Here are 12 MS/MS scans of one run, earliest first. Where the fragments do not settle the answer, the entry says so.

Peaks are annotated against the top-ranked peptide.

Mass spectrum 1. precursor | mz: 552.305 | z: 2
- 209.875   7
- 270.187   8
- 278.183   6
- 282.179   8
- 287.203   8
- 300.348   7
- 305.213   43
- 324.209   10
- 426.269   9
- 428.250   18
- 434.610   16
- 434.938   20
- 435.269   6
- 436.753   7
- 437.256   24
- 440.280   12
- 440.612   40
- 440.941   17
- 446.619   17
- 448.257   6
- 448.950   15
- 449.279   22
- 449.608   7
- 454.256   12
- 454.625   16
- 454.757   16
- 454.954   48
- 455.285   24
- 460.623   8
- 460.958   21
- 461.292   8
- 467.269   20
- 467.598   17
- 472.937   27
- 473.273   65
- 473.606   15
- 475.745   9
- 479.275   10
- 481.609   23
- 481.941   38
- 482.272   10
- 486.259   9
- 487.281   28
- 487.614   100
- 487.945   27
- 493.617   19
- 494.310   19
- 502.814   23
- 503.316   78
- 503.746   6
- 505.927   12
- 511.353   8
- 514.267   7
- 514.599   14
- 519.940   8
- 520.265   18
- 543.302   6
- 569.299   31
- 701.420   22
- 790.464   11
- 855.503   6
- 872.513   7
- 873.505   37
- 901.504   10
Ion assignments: 305.213 is y3; 790.464 is y7; 287.203 is y3-H2O; 873.505 is y8-H3PO4; 437.256 is y8-H3PO4++; 569.299 is b5-H3PO4; 701.420 is b6-H3PO4; 855.503 is b8-H3PO4; 428.250 is b8-H3PO4++; 503.316 is p-H3PO4++; 543.302 is p-H2O++; 486.259 is int. ESHK[Label:2H(4)]
Hits:
1. K[Label:2H(4)]T[Phospho]ESHK[Label:2H(4)]PGK[Label:2H(4)] (probable, 90%)
2. K[Label:2H(4)]TES[Phospho]HK[Label:2H(4)]PGK[Label:2H(4)] (unlikely, 10%)
Localization is not certain.

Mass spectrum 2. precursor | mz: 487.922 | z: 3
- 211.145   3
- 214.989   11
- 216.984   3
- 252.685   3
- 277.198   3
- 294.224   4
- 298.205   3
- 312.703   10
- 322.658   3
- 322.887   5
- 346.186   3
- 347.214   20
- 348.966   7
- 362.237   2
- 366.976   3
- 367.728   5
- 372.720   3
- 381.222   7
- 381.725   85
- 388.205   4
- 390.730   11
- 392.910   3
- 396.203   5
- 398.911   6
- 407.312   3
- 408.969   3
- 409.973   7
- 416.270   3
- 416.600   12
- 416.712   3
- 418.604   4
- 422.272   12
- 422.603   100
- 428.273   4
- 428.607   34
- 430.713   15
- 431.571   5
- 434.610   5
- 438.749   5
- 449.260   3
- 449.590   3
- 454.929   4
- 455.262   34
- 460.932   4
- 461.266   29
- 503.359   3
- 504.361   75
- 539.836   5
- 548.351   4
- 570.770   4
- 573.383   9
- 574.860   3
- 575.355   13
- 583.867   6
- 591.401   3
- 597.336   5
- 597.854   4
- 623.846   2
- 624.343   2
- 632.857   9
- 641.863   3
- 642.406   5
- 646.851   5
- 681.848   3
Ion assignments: 294.224 is y2; 407.312 is y3; 504.361 is y4; 252.685 is y4++; 388.205 is y8+++; 681.848 is y10++; 312.703 is b5++; 396.203 is b6++; 277.198 is y2-NH3; 573.383 is y5-H3PO4; 597.336 is y9-H3PO4++; 632.857 is y10-H3PO4++; 347.214 is b6-H3PO4++; 430.713 is b7-H3PO4++; 455.262 is p-H3PO4+++
Hits:
1. VAER[Label:13C(6)]R[Label:13C(6)]S[Phospho]S[Phospho]PLLR[Label:13C(6)] (confident, 99%)

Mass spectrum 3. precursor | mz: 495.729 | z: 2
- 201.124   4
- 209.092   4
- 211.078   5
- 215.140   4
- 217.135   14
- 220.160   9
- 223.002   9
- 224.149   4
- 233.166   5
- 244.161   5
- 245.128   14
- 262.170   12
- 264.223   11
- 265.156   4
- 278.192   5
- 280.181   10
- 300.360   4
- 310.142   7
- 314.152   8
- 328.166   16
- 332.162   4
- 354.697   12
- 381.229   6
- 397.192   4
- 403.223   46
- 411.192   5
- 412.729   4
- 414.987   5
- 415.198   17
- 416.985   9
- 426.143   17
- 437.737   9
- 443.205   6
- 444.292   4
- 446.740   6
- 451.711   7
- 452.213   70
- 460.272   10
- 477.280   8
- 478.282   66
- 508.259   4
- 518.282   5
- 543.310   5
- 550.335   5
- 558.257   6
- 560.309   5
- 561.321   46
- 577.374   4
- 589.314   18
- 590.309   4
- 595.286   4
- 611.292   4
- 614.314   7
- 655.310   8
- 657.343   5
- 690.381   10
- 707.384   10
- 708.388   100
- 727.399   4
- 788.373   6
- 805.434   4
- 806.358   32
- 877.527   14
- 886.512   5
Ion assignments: 280.181 is y2; 381.229 is y3; 478.282 is y4; 806.358 is y6; 452.213 is y7++; 332.162 is b3; 262.170 is y2-H2O; 460.272 is y4-H2O; 561.321 is y5-H3PO4; 708.388 is y6-H3PO4; 354.697 is y6-H3PO4++; 805.434 is y7-H3PO4; 403.223 is y7-H3PO4++; 443.205 is y7-H2O++; 314.152 is b3-H2O; 415.198 is b4-H3PO4; 446.740 is p-H3PO4++; 217.135 is int. PF-CO; 245.128 is int. PF; 426.143 is int. PFT[Phospho]
Hits:
1. SPFT[Phospho]PTEK[Label:2H(4)] (confident, 99%)

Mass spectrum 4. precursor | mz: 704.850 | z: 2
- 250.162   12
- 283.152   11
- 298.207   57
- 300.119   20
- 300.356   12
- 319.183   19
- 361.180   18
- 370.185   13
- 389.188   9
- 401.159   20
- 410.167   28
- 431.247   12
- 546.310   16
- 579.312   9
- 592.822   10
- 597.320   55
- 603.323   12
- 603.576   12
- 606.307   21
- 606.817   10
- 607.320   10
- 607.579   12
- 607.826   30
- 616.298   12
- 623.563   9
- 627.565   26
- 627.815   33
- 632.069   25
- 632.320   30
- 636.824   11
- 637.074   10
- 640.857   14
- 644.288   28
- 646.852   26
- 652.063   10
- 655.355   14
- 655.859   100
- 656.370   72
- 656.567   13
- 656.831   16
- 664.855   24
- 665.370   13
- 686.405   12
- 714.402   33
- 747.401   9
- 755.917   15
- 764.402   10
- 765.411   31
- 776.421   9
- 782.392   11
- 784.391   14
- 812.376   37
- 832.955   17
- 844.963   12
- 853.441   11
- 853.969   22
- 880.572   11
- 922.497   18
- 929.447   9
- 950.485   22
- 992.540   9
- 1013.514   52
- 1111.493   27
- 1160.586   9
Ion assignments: 298.207 is y2; 597.320 is y5; 765.411 is y7; 992.540 is y10; 250.162 is b2; 644.288 is b6; 812.376 is b8; 1111.493 is b11; 579.312 is y5-H2O; 747.401 is y7-H2O; 319.183 is b3-H3PO4; 546.310 is b6-H3PO4; 714.402 is b8-H3PO4; 1013.514 is b11-H3PO4; 1160.586 is b12-H3PO4; 616.298 is a6; 655.859 is p-H3PO4++; 300.119 is int. PSD
Hits:
1. R[Label:13C(6)]SS[Phospho]GGLPAPSDFK[Label:2H(4)] (probable, 85%)
2. R[Label:13C(6)]S[Phospho]SGGLPAPSDFK[Label:2H(4)] (unlikely, 15%)
Localization is not certain.

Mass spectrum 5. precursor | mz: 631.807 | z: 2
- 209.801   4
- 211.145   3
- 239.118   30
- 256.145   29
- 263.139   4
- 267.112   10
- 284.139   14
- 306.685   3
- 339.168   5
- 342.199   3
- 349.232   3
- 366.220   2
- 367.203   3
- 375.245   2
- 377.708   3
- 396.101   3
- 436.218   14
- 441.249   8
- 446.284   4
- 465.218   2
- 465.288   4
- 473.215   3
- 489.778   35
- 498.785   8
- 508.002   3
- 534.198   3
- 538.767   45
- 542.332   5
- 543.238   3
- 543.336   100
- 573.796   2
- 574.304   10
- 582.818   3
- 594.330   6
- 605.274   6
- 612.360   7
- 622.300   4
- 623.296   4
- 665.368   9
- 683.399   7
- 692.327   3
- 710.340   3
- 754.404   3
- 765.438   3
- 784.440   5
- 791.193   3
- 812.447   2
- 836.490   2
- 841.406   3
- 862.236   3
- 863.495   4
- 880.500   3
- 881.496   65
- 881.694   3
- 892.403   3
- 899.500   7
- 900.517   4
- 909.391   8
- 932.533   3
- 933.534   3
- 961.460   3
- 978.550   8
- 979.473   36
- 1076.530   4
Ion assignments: 349.232 is y3; 446.284 is y4; 543.336 is y5; 710.340 is y6; 979.473 is y9; 1076.530 is y10; 538.767 is y10++; 284.139 is b2; 612.360 is y6-H3PO4; 692.327 is y6-H2O; 306.685 is y6-H3PO4++; 683.399 is y7-H3PO4; 342.199 is y7-H3PO4++; 784.440 is y8-H3PO4; 881.496 is y9-H3PO4; 961.460 is y9-H2O; 441.249 is y9-H3PO4++; 978.550 is y10-H3PO4; 489.778 is y10-H3PO4++; 622.300 is b6-H3PO4; 256.145 is a2; 582.818 is p-H3PO4++; 623.296 is p-NH3++; 534.198 is int. PPTAS[Phospho]
Hits:
1. WPPTAS[Phospho]PPPAR[Label:13C(6)] (confident, 99%)

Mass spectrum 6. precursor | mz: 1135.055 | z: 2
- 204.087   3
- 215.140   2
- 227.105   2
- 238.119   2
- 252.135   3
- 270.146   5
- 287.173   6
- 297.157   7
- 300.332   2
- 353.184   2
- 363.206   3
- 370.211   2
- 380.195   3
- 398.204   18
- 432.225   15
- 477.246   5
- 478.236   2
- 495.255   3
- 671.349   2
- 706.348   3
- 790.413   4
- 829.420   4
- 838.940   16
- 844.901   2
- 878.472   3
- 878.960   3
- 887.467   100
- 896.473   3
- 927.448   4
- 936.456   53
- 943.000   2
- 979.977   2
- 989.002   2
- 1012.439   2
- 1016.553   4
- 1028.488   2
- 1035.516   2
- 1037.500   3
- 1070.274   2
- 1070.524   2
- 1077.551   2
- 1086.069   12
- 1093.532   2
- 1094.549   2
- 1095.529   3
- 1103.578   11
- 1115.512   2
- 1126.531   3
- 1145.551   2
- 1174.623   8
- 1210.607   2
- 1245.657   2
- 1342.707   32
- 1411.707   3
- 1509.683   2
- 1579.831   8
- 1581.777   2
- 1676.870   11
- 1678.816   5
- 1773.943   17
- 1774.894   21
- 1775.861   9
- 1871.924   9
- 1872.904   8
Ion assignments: 1016.553 is y10; 1103.578 is y11; 1174.623 is y12; 1245.657 is y13; 1342.707 is y14; 1509.683 is y15; 1871.924 is y19; 936.456 is y19++; 270.146 is b3; 398.204 is b4; 495.255 is b5; 1411.707 is y15-H3PO4; 1579.831 is y17-H3PO4; 790.413 is y17-H3PO4++; 1676.870 is y18-H3PO4; 838.940 is y18-H3PO4++; 1773.943 is y19-H3PO4; 887.467 is y19-H3PO4++; 927.448 is y19-H2O++; 252.135 is b3-H2O; 380.195 is b4-H2O; 477.246 is b5-H2O; 478.236 is b5-NH3; 671.349 is b7-H2O; 829.420 is b9-H3PO4; 370.211 is a4; 1086.069 is p-H3PO4++; 1126.531 is p-NH3++; 297.157 is int. PAQ; 363.206 is int. PPPA
Hits:
1. TPAQPPPAS[Phospho]PAASSSSSFAAVVR[Label:13C(6)] (probable, 90%)

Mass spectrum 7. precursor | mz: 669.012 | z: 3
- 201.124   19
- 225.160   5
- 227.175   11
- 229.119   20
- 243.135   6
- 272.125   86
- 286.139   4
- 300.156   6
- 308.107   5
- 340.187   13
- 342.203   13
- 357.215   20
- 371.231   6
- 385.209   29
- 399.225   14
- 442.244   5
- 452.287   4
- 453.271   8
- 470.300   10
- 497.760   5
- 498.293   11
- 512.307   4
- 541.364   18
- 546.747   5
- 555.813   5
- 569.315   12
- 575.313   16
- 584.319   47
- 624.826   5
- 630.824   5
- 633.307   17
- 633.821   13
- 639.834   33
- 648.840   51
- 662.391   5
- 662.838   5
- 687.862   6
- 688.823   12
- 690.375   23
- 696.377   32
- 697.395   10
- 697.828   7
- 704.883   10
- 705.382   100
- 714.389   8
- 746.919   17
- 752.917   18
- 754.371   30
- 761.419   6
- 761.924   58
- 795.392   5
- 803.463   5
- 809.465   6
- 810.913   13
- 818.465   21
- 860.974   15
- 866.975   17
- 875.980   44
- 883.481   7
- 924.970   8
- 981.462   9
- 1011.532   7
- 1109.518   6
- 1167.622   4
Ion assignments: 541.364 is y4; 795.392 is y6; 981.462 is y8; 1109.518 is y9; 633.307 is y11++; 697.828 is y12++; 754.371 is y13++; 810.913 is y14++; 924.970 is y16++; 272.125 is b3; 385.209 is b4; 498.293 is b5; 883.481 is y8-H3PO4; 442.244 is y8-H3PO4++; 1011.532 is y9-H3PO4; 546.747 is y9-NH3++; 555.813 is y10-H3PO4++; 1167.622 is y11-H3PO4; 584.319 is y11-H3PO4++; 648.840 is y12-H3PO4++; 688.823 is y12-H2O++; 705.382 is y13-H3PO4++; 761.924 is y14-H3PO4++; 818.465 is y15-H3PO4++; 875.980 is y16-H3PO4++; 357.215 is a4; 470.300 is a5; 201.124 is int. DL-CO; 227.175 is int. LL; 229.119 is int. DL; 243.135 is int. LE; 286.139 is int. EGV; 300.156 is int. LEG; 342.203 is int. DLL; 399.225 is int. LEGV
Hits:
1. GVDLLLEGVQGESS[Phospho]PTR[Label:13C(6)]R[Label:13C(6)] (likely, 80%)
2. GVDLLLEGVQGES[Phospho]SPTR[Label:13C(6)]R[Label:13C(6)] (unlikely, 20%)
Localization is not certain.

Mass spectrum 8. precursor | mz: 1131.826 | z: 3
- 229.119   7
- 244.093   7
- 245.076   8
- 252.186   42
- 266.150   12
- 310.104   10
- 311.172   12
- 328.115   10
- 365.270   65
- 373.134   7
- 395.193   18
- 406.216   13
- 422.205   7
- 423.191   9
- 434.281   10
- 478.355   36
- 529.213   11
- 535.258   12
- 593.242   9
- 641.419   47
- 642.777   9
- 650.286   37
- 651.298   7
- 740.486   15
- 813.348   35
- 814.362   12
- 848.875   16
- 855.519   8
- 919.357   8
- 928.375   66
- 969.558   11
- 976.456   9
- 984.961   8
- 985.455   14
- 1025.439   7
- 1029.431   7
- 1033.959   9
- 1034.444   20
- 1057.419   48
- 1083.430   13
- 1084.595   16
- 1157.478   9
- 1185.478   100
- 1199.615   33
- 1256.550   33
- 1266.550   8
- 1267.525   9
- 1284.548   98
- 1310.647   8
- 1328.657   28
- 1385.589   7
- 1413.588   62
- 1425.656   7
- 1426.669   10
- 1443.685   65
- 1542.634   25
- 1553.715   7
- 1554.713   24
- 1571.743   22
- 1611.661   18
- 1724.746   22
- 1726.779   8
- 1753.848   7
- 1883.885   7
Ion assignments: 252.186 is y2; 365.270 is y3; 478.355 is y4; 641.419 is y5; 740.486 is y6; 855.519 is y7; 969.558 is y8; 1084.595 is y9; 1199.615 is y10; 1328.657 is y11; 1443.685 is y12; 1571.743 is y13; 406.216 is b3; 535.258 is b4; 650.286 is b5; 813.348 is b6; 928.375 is b7; 1057.419 is b8; 529.213 is b8++; 1185.478 is b9; 593.242 is b9++; 1284.548 is b10; 642.777 is b10++; 1413.588 is b11; 1542.634 is b12; 1310.647 is y11-H2O; 1426.669 is y12-NH3; 1554.713 is y13-NH3; 1753.848 is y15-H3PO4; 1267.525 is b10-NH3; 1611.661 is b13-H3PO4; 1724.746 is b14-H3PO4; 1029.431 is a8; 1157.478 is a9; 1256.550 is a10; 1385.589 is a11; 229.119 is int. VE; 244.093 is int. QD; 245.076 is int. DE; 373.134 is int. QDE
Hits:
1. R[Label:13C(6)]QDEDYDEQVEES[Phospho]LQDEDDNDVYILTK[Label:2H(4)] (confident, 99%)

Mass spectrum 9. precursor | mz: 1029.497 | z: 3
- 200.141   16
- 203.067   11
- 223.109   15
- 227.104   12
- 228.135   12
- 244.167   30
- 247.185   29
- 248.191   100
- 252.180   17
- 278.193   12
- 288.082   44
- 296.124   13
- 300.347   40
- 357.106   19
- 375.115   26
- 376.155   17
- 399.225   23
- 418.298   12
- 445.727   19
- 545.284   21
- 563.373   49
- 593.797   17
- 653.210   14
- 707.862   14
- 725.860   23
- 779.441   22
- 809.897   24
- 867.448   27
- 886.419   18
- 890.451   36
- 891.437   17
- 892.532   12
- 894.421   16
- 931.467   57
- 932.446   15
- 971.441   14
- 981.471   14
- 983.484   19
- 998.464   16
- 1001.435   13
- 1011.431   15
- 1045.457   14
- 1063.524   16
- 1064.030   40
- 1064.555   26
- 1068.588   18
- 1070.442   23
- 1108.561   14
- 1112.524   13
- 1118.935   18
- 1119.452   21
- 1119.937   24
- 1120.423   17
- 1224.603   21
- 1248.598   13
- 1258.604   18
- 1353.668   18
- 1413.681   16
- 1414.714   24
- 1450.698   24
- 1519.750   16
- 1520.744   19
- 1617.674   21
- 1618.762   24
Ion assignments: 563.373 is y5; 779.441 is y7; 892.532 is y8; 1224.603 is y11; 1353.668 is y12; 1450.698 is y13; 725.860 is y13++; 1617.674 is y14; 228.135 is b2; 1519.750 is y14-H3PO4; 809.897 is y15-H3PO4++; 998.464 is b10-H2O; 1112.524 is b11-NH3; 1618.762 is b16-H2O; 200.141 is a2; 1520.744 is y14-H3PO4 isotope
Hits:
1. QVSVTNDGSQLGALVS[Phospho]PEC[Carbamidomethyl]GDLSEPTTLK[Label:2H(4)] (likely, 80%)
2. QVS[Phospho]VTNDGSQLGALVSPEC[Carbamidomethyl]GDLSEPTTLK[Label:2H(4)] (unlikely, 5%)
Localization is not certain.

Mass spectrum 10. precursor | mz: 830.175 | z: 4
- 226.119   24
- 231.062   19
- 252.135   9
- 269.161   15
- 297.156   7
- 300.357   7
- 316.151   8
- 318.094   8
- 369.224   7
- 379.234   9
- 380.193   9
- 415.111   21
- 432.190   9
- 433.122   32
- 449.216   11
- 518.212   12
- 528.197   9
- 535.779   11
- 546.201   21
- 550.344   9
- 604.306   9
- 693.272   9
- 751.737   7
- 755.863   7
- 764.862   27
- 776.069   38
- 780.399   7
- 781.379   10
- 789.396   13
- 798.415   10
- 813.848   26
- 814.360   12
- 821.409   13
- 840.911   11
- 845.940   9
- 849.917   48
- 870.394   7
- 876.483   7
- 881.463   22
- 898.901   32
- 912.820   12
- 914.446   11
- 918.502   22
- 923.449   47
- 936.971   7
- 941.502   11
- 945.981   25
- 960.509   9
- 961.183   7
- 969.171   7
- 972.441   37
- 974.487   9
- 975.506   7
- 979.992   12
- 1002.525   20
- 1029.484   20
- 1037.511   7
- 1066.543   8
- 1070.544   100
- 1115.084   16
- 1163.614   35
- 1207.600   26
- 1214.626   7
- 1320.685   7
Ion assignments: 550.344 is y5; 1070.544 is y9; 535.779 is y9++; 1207.600 is y10; 604.306 is y10++; 1320.685 is y11; 789.396 is y13++; 845.940 is y14++; 881.463 is y15++; 945.981 is y16++; 1002.525 is y17++; 1066.543 is y18++; 1115.084 is y19++; 1163.614 is y20++; 776.069 is y20+++; 918.502 is y24+++; 226.119 is b3; 297.156 is b4; 923.449 is b25+++; 780.399 is y13-H2O++; 936.971 is y16-H2O++; 380.193 is b5-H2O; 269.161 is a4
Hits:
1. AGPATS[Phospho]PPK[Label:2H(4)]TPPQLEALQELHPYMEGAQLR[Label:13C(6)] (possible, 55%)
2. AGPATSPPK[Label:2H(4)]T[Phospho]PPQLEALQELHPYMEGAQLR[Label:13C(6)] (unlikely, 30%)
3. AGPAT[Phospho]SPPK[Label:2H(4)]TPPQLEALQELHPYMEGAQLR[Label:13C(6)] (unlikely, 10%)
Localization is not certain.

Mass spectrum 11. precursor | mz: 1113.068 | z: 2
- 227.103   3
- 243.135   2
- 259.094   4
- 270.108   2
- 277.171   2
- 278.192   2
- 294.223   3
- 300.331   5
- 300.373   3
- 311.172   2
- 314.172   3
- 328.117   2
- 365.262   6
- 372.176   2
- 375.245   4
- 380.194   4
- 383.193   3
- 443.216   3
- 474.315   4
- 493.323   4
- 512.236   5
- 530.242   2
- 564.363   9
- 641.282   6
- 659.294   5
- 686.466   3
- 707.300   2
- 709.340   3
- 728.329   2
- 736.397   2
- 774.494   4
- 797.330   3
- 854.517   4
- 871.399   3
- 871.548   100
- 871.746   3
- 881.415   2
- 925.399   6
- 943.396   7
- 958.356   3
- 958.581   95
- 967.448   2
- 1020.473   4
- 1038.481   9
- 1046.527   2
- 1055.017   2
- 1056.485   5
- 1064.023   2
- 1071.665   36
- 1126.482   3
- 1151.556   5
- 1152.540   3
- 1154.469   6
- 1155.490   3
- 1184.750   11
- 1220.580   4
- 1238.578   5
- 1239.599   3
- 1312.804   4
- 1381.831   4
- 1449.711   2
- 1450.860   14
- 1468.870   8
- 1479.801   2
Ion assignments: 294.223 is y2; 365.262 is y3; 493.323 is y4; 564.363 is y5; 774.494 is y7; 871.548 is y8; 958.581 is y9; 1071.665 is y10; 1184.750 is y11; 1312.804 is y12; 1479.801 is y13; 314.172 is b3; 443.216 is b4; 530.242 is b5; 659.294 is b6; 1154.469 is b10; 854.517 is y8-NH3; 1381.831 is y13-H3PO4; 1468.870 is y14-H3PO4; 512.236 is b5-H2O; 641.282 is b6-H2O; 943.396 is b9-H3PO4; 1056.485 is b10-H3PO4; 243.135 is int. LE; 259.094 is int. EE; 372.176 is int. LEE
Hits:
1. ALEESESS[Phospho]QLISPPLAQAIR[Label:13C(6)] (probable, 95%)

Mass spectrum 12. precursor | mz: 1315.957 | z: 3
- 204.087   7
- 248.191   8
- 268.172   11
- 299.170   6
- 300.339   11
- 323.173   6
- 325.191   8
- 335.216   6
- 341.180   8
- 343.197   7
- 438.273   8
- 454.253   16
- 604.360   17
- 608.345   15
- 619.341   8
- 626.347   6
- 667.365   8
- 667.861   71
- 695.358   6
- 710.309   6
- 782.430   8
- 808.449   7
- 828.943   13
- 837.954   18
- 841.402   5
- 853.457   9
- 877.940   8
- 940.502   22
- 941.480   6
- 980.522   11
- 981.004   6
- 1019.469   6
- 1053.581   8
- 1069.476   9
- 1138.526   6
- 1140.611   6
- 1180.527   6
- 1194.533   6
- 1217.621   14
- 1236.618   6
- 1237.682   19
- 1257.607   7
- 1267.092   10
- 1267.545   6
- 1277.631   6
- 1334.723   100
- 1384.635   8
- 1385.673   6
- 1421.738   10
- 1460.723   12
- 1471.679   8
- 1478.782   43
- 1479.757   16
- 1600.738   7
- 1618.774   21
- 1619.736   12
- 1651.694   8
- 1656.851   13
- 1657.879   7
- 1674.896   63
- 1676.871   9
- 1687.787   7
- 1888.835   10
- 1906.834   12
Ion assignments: 268.172 is y2; 454.253 is y3; 782.430 is y7; 853.457 is y8; 940.502 is y9; 1053.581 is y10; 1140.611 is y11; 1237.682 is y12; 1334.723 is y13; 667.861 is y13++; 1421.738 is y14; 1478.782 is y15; 1674.896 is y17; 837.954 is y17++; 980.522 is y20++; 343.197 is b4; 619.341 is b6; 1384.635 is b13; 1471.679 is b14; 1618.774 is b15; 1656.851 is y17-H2O; 1657.879 is y17-NH3; 828.943 is y17-H2O++; 325.191 is b4-H2O; 438.273 is b5-H2O; 1600.738 is b15-H2O; 1687.787 is b16-H3PO4; 1888.835 is b18-H3PO4; 341.180 is int. PVGS
Hits:
1. ALASIYSPDHTNNSFS[Phospho]SNPSTPVGSPPSLSAGTAVWSR[Label:13C(6)] (unlikely, 35%)
2. ALASIYSPDHTNNSFSS[Phospho]NPSTPVGSPPSLSAGTAVWSR[Label:13C(6)] (unlikely, 35%)
3. ALASIYS[Phospho]PDHTNNSFSSNPSTPVGSPPSLSAGTAVWSR[Label:13C(6)] (unlikely, 10%)
4. ALASIYSPDHTNNSFSSNPST[Phospho]PVGSPPSLSAGTAVWSR[Label:13C(6)] (unlikely, 5%)
Localization is not certain.

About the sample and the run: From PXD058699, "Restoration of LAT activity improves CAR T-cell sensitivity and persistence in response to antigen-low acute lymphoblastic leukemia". This sample is of Homo sapiens origin. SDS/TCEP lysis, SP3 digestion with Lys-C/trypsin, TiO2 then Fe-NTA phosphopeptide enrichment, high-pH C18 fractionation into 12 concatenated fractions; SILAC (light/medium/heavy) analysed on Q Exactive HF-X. The sample: strain: Jurkat (CD22BBz CAR clone) co-incubated with NALM6; material: cells; time: 15 min co-incubation; extract: phosphopeptides (TiO2 and Fe-NTA enrichment); fraction: high pH fraction 11. Digest: trypsin. The instrument in this experiment was Q Exactive HF-X; ions were fragmented by HCD.